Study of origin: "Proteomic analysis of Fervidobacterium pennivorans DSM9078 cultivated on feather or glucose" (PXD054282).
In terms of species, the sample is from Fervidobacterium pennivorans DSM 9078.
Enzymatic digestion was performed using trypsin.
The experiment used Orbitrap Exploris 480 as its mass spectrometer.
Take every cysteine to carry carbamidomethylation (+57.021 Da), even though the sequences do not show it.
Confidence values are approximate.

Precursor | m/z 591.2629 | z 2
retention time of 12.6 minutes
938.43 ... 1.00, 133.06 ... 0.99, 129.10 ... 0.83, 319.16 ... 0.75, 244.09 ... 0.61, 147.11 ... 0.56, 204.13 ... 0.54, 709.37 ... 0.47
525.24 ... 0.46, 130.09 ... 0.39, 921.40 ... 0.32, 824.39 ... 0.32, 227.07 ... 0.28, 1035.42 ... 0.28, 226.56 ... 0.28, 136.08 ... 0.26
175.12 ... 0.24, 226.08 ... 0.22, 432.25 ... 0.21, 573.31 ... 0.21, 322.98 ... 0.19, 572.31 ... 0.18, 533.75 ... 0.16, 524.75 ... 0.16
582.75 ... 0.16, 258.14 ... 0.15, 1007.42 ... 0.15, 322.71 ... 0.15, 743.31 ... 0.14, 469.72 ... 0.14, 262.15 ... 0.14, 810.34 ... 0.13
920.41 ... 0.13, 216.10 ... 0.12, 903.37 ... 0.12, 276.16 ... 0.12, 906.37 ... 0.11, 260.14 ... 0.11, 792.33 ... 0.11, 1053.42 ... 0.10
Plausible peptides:
* DQNDNRYEK (prob. 0.99)
Elemental formula: C47H72N16O20 | Matched intensity: 62% | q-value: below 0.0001 | Protein match: Uncharacterized protein (Ferpe_1343, H9UD27) | Position in protein: 492-500 | Protein's organism: Fervidobacterium pennivorans | Neutral mass: 1180.511 Da | Peptide ends: one end was not made by the enzyme
What each peak is: 129.10 = y1-H2O | 130.09 = y1-NH3 | 136.08 = immonium Y | 147.11 = y1 | 216.10 = a2 | 226.08 = b2-H2O | 227.07 = b2-NH3 | 244.09 = b2 | 258.14 = y2-H2O | 276.16 = y2 | 469.72 = y7^2 | 524.75 = y8-H2O^2 | 525.24 = y8-NH3^2 | 533.75 = y8^2 | 582.75 = prec-NH3^2 | 709.37 = y5 | 743.31 = b6 | 824.39 = y6 | 906.37 = b7 | 921.40 = y7-NH3 | 938.43 = y7 | 1007.42 = a8 | 1035.42 = b8